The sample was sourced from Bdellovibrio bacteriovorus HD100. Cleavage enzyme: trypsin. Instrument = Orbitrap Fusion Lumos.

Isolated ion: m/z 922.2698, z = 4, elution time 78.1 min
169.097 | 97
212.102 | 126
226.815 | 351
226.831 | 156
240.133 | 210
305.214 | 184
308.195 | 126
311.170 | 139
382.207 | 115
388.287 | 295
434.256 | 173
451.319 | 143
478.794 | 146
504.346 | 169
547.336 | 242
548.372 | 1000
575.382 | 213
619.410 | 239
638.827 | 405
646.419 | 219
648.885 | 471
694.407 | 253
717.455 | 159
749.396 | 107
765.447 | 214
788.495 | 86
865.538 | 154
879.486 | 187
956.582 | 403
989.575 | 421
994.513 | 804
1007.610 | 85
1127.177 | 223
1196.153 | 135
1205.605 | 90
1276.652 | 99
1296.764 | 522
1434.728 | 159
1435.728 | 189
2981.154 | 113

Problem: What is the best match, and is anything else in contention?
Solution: (tmtpro)-EIFANDPNAGTPAAAAAAK(tmtpro)PPIPAAMAPK(tmtpro)
ID confidence: confident, 99%

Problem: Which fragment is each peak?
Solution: 451.319 -> y1, 548.372 -> y2, 619.410 -> y3, 989.575 -> y7, 1296.764 -> y10, 648.885 -> y10++, 434.256 -> b1, 547.336 -> b2, 694.407 -> b3, 765.447 -> b4, 879.486 -> b5, 994.513 -> b6, 1205.605 -> b8, 1276.652 -> b9, 1434.728 -> b11, 169.097 -> int(PA), 212.102 -> int(PN), 240.133 -> int(PAA), 308.195 -> int(PPI), 311.170 -> int(PAAA), 382.207 -> int(PAAAA), 504.346 -> int(AK(tmtpro)), 575.382 -> int(AAK(tmtpro)), 646.419 -> int(AAAK(tmtpro)), 305.214 -> whole tag, 1435.728 -> b11 isotope

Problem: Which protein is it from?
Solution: Flp pilus assembly protein TadA (TadA, Q6MRH3), residues 700 to 728.

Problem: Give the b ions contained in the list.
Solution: b1, b2, b3, b4, b5, b6, b8, b9 and b11.

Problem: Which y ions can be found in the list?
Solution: y1, y2, y3, y7 and y10.

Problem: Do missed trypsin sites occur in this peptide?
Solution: Missed cleavages: none.